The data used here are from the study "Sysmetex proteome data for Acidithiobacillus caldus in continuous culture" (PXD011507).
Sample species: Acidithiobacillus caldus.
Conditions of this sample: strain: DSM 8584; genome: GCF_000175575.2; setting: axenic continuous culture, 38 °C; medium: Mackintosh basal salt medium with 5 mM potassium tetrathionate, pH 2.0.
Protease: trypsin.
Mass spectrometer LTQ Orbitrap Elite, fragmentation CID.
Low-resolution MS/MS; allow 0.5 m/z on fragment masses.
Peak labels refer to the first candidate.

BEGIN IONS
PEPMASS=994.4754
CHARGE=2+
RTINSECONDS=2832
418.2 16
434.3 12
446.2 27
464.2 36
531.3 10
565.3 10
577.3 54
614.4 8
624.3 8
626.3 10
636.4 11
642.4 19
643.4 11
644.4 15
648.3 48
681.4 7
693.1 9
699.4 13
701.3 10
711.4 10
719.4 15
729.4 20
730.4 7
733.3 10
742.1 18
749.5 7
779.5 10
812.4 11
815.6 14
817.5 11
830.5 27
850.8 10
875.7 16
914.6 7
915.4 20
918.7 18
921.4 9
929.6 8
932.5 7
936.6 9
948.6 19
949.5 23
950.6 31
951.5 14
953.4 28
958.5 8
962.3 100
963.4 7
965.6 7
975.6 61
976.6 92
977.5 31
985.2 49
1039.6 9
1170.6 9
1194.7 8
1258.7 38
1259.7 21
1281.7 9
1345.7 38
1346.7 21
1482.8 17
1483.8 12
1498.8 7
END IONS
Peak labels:
| m/z | ion |
|---|---|
| 643.4 | y5 |
| 948.6 | y8 |
| 1258.7 | y11 |
| 1345.7 | y12 |
| 1482.8 | y13 |
| 742.1 | y13^2+ |
| 815.6 | y14^2+ |
| 950.6 | y18^2+ |
| 642.4 | b7 |
| 729.4 | b8 |
| 1039.6 | b11 |
| 626.3 | y5-17 |
| 624.3 | b7-18 |
| 711.4 | b8-18 |
| 614.4 | a7 |
| 701.3 | a8 or b15^2+ |
| 985.2 | precursor-18^2+ |
| 730.4 | b8 iso1 |
| 1259.7 | y11 iso1 |
| 1346.7 | y12 iso1 |
| 1483.8 | y13 iso1 |
Matches:
  SAGAAFHSPNVM(ox)GTGIYYK via the M+1 peak (confidence 0.90)
Chemical formula: C89H131N23O27S
Share of listed intensity explained: 31%
Bonds covered: 7 of 18